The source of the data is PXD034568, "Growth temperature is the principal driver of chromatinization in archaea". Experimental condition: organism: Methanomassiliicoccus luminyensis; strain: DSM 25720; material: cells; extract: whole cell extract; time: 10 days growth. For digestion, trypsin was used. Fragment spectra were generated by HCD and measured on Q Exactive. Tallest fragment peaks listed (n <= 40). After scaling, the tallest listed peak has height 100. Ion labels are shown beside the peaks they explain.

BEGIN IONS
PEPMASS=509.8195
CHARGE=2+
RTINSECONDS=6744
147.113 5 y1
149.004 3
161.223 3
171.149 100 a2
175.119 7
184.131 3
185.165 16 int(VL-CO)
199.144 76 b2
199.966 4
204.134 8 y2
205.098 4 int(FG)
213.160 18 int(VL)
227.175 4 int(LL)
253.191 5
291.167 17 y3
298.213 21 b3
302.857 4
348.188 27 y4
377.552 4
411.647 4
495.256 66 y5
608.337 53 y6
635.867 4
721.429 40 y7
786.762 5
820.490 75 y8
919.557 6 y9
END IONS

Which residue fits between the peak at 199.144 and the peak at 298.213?
The interval measures 99.069 and matches valine (V), residue mass 99.068.

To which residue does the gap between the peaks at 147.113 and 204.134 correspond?
The gap is 57.021, which matches glycine (G), residue mass 57.021.

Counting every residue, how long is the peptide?
It contains 10 residues.

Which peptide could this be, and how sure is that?
VVVLLFGSGK 99%

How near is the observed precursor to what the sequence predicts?
Computed m/z 509.8184, giving +2.1 ppm error.

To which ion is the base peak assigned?
m/z 171.149 represents a2, namely the first 2 residues (VV), charge 1+, minus CO.

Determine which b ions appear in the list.
b2 and b3.

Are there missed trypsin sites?
No, none.